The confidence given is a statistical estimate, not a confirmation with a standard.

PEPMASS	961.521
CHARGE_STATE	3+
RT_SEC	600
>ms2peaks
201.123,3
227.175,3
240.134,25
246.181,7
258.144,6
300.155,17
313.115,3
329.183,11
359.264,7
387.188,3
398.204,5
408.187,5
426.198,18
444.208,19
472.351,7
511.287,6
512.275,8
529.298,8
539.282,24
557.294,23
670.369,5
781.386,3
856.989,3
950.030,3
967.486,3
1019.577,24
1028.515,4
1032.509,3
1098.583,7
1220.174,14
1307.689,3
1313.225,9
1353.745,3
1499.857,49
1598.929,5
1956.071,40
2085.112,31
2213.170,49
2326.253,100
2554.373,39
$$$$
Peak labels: 246.181 is y2+ +VK; 359.264 is y3+ +L; 472.351 is y4+ +L; 1019.577 is y9+; 1499.857 is y13+; 1598.929 is y14+ +V; 856.989 is y15++ +N; 950.030 is y16++ +W; 1956.071 is y17+ +G; 2085.112 is y18+ +E; 2213.170 is y19+ +Q; 2326.253 is y20+ +I; 1220.174 is y21++ +I; 2554.373 is y22+ +D; 258.144 is b3+ +GSI; 329.183 is b4+ +A; 444.208 is b5+ +D; 557.294 is b6+ +I; 1098.583 is y19-NH3++; 240.134 is b3-H2O+; 426.198 is b5-H2O+; 539.282 is b6-H2O+; 529.298 is a6+; 201.123 is internal-SI; 227.175 is internal-II; 300.155 is internal-IAD; 387.188 is internal-SIAD
Sequence: GSIADIIQEGWNVPNRIPYASELLVK, 99%
Modifications: none
Cleavages seen: 15 of 25
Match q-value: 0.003
Protein: Bifunctional DNA-directed RNA polymerase subunit beta-beta' (rpoBC, O25806)
Residues: 2423-2448
Observed mass: 2881.541 Da
Stretches of unproven order: G1-I3, P14-I17, P18-E22, V25-K26

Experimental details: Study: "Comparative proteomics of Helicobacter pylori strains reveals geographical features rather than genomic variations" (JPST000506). Conditions of this sample: organism: Helicobacter pylori. The proteins were cleaved with trypsin.